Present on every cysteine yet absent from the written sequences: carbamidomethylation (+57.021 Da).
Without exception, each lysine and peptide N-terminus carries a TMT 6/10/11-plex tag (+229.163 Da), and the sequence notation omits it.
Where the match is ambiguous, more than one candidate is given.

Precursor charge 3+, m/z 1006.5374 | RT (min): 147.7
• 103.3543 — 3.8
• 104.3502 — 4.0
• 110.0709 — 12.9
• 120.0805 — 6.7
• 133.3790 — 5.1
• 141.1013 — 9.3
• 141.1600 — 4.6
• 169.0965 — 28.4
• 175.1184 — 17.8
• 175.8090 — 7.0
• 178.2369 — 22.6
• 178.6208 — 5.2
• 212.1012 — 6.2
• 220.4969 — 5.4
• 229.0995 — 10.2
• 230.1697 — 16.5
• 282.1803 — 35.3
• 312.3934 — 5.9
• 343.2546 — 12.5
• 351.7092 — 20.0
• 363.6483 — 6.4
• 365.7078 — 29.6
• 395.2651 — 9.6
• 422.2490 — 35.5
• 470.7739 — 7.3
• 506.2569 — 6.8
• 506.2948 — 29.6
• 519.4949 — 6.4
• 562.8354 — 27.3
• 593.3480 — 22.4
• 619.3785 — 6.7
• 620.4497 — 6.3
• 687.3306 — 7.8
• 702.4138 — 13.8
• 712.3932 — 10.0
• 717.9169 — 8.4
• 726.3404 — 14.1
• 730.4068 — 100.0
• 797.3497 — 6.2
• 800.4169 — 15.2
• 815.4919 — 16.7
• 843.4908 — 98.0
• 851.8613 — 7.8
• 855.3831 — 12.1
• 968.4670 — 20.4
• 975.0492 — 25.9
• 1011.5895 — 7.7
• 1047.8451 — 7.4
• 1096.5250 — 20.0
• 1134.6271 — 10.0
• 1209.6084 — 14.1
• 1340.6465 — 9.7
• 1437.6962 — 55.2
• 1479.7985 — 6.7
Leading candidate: LYSHIPALLNTQPMLQLEYTATDR
Match confidence: near certain
Modifications: only the fixed ones | Formula: C133[13C]4H218N33[15N]O40S | Monoisotopic mass: 3016.5895 Da | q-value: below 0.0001 | Organism: Felis catus | Residues whose order the peaks leave open: Y2-S3, N10-Q12, Y19-D23
Labelled peaks: 175.12 -> y1, 726.34 -> y6, 855.38 -> y7, 968.47 -> y8, 1096.53 -> y9, 1209.61 -> y10, 1340.65 -> y11, 1437.70 -> y12, 343.25 -> b1, 593.35 -> b3, 730.41 -> b4, 365.71 -> b4++, 843.49 -> b5, 422.25 -> b5++, 470.77 -> b6++, 1011.59 -> b7, 506.29 -> b7++, 562.84 -> b8++, 619.38 -> b9++, 712.39 -> b4-H2O, 717.92 -> b11-H2O++, 702.41 -> a4, 815.49 -> a5, 141.10 -> int(PA-CO), 169.10 -> int(PA), 229.10 -> int(PM), 282.18 -> int(IPA), 395.27 -> int(IPAL), 110.07 -> imm. H, 230.17 -> tag ion

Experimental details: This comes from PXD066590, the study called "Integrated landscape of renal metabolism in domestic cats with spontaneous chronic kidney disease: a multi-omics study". Material from Felis catus was analysed. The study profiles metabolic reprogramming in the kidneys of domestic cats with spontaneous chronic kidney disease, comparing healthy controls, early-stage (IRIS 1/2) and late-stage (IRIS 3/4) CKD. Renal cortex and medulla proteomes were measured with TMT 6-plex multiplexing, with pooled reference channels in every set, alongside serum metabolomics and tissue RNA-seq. Cleavage enzyme: trypsin. The mass spectrometer was Orbitrap Fusion Lumos.